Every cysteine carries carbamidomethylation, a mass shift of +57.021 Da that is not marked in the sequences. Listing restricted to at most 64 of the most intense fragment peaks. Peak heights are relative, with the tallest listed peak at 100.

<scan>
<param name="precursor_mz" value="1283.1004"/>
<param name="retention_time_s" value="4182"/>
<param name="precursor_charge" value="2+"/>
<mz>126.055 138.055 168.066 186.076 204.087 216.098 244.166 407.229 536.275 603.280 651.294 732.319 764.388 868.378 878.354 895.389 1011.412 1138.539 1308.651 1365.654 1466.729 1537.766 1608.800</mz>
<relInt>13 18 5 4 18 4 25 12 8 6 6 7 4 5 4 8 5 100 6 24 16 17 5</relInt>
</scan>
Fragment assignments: {"y2 +PK": 244.166, "y3 +Y": 407.229, "y4 +E": 536.275, "y5 +D": 651.294, "y6 +L": 764.388, "y9 +PNY": 1138.539, "y11 +GI": 1308.651, "y12 +G": 1365.654, "y13 +T": 1466.729, "y14 +A": 1537.766, "y15 +A": 1608.800, "b2 +NT": 216.098, "b11-NH3": 1011.412, "internal-PNYLD": 603.280, "internal-PNYLDE": 732.319}
ID: NTVGGANNDNAATGGIPNYLDEYPK
Probability: 99%
PTMs: none; Molecular formula: C109H165N31O41; Theoretical neutral mass: 2564.1779 Da; Error: +3.2 ppm; Share of listed intensity explained: 77%; Taxon: Solanum lycopersicum; Observed mass: 2564.186 Da

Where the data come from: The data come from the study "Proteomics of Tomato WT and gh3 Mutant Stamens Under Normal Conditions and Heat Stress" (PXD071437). Source species: Solanum lycopersicum. Recorded for this sample: strain: Micro-Tom; material: stamens from 10 mm floral buds. The digest was prepared with trypsin. Spectra were acquired on Q Exactive.